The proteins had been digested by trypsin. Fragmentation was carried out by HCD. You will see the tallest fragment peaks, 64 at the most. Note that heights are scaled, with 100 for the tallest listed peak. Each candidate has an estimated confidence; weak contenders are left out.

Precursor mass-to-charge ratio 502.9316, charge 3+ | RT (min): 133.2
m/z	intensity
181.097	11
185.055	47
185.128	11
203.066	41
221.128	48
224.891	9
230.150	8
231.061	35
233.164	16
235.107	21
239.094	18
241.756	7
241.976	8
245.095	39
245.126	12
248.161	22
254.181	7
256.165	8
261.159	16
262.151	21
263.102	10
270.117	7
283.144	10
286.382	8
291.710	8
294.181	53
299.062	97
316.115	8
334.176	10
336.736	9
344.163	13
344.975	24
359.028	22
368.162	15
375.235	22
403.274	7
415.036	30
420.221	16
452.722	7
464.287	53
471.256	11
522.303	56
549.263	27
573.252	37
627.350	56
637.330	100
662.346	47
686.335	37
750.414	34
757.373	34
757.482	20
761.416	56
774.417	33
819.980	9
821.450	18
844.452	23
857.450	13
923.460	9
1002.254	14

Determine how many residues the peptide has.
Peptide length = 13 residues.

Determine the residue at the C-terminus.
The residue is arginine (R).

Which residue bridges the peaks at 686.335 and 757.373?
The distance between the peaks is 71.038, which fits the residue mass of alanine (A), 71.037.

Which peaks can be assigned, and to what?
230.150 a2 | 245.126 y2-NH3 | 262.151 y2 | 316.115 int(EGE) | 375.235 y3 | 522.303 y4 | 573.252 b5 | 637.330 y5 | 686.335 b6 | 750.414 y6 | 757.373 b7 | 821.450 y7

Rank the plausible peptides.
KEGEELAIDFLSR 0.99